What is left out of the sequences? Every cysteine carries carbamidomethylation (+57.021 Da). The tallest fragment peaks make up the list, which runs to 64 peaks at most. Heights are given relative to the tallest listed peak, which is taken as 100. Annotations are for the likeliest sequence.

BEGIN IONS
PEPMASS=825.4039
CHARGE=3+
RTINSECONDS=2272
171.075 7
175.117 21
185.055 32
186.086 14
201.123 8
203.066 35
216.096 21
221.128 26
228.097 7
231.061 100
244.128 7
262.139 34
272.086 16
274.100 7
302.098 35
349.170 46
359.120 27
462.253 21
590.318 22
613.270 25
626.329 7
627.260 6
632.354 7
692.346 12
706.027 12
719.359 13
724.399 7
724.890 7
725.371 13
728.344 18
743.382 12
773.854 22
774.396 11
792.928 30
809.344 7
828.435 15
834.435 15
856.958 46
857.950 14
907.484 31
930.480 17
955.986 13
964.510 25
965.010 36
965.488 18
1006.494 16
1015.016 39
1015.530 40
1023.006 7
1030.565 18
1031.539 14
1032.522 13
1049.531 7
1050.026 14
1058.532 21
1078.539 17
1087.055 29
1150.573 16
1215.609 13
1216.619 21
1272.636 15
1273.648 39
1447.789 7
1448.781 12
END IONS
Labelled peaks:
- y2, 262.139
- y3, 349.170
- y4, 462.253
- y6, 632.354
- y10, 1030.565
- y13, 1447.789
- y13++, 724.399
- y14++, 792.928
- y15++, 828.435
- y16++, 856.958
- y17++, 907.484
- y18++, 964.510
- y19++, 1015.016
- y20++, 1058.532
- y21++, 1087.055
- b2, 231.061
- b3, 302.098
- b4, 359.120
- y2-H2O, 244.128
- y18-NH3++, 955.986
- y19-NH3++, 1006.494
- y20-H2O++, 1049.531
- y20-NH3++, 1050.026
- y21-NH3++, 1078.539
- a2, 203.066
- a3, 274.100
- int(VT), 201.123
- int(TN), 216.096
- y18++ M+1, 965.010
Likeliest peptide: DDAGSTNTGAHNFRPVTTGLLSDK (very high, 99%)
Elemental formula: C103H164N32O39
Backbone bonds with an ion: 15 of 23
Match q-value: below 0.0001
Protein's organism: Phaeodactylum tricornutum
Neutral mass: 2473.190 Da
Order taken from the database: N12-R14, P15-T18, G19-L20, D23-K24

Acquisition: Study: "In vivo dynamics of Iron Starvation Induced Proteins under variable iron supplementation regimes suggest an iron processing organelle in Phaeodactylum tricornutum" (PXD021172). The sample analysed here came from Phaeodactylum tricornutum. Experimental condition: material: cells. Protein cleavage by trypsin. Note that the instrument was Q Exactive Plus.